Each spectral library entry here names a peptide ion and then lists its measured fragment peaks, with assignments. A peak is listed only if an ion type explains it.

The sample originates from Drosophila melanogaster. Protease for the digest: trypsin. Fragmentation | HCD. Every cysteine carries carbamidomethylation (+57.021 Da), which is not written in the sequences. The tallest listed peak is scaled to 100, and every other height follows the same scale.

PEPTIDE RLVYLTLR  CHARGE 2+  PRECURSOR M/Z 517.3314
pk 136.076 100.0 <immonium Y>
pk 175.120 95.7 <y1+>
pk 508.819 37.8 <precursor-NH3++>
pk 764.471 30.0 <y6+>
pk 746.459 28.2 <b6+>
pk 831.551 27.2 <a7+>
pk 877.554 26.3 <y7+>
pk 645.413 19.5 <b5+>
pk 157.109 19.0 <y1-H2O+>
pk 158.093 17.8 <y1-NH3+>
pk 665.400 17.4 <y5+>
pk 271.178 14.1 <y2-NH3+>
pk 859.543 13.8 <b7+>
pk 112.088 12.8 <immonium R-NH3>
pk 728.449 9.0 <b6-H2O+>
pk 617.415 8.7 <a5+>
pk 718.463 8.3 <a6+>
pk 532.325 7.7 <b4+>
Certainty: 0.99